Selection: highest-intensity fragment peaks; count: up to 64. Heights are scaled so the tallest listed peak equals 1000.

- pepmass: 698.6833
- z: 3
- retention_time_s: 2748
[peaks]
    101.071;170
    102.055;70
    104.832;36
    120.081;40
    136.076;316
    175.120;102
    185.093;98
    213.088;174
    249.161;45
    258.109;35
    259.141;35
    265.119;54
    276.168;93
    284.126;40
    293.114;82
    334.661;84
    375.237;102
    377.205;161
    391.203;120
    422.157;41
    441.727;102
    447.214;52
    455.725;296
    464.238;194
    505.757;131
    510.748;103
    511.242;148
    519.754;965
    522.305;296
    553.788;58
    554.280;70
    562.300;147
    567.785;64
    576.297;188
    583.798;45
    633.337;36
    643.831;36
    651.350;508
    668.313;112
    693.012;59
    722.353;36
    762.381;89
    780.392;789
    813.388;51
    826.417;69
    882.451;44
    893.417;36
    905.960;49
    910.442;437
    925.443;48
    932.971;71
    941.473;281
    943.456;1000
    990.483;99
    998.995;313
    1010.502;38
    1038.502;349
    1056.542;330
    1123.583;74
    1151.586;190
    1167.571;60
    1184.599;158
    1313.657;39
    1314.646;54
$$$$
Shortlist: {"PDANRNLEQLYEEFVTR": 0.99}
Modified residues: none
Elemental formula: C91H140N26O31
Calculated mass: 2093.0178 Da
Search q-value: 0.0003
From protein: L-lactate dehydrogenase complex protein LldG (SAMN02745219_00335, A0A1M6B7G7)
Location: 9-25
Observed mass: 2093.028 Da
Fragment matches:
ion	m/z
y7	943.456
b9(2+)	519.754
y6	780.392
y5	651.350
b8	910.442
b9	1038.502
y8	1056.542
imm Y	136.076
y16(2+)	998.995
b8(2+)	455.725
y4	522.305
y15(2+)	941.473
b10	1151.586
b10(2+)	576.297
b2	213.088
imm Q	101.071
y9	1184.599
b9-17(2+)	511.242
b7(2+)	391.203
b6	668.313
b9-18(2+)	510.748
y3	375.237
y1	175.120
y16-17(2+)	990.483
a2	185.093
y2	276.168
y6-18	762.381
b6(2+)	334.661
YE internal	293.114
y15-17(2+)	932.971
imm E	102.055
b10-17(2+)	567.785
y9-17	1167.571
parent-17(3+)	693.012
YE-28 internal	265.119
b11	1314.646
b8-17(2+)	447.214
y14(2+)	905.960
y7-18	925.443
y9-18(2+)	583.798
a8	882.451
YEE internal	422.157
b3	284.126
imm F	120.081
a9	1010.502
b8-17	893.417
y5-18	633.337
b12(2+)	722.353
y2-17	259.141
EQ internal	258.109

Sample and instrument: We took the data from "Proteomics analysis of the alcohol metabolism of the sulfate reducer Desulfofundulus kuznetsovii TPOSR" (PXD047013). Material from Desulfofundulus sp. TPOSR was analysed. Proteins were subjected to digestion with trypsin. Instrument: Orbitrap Exploris 480 (fragmentation by HCD).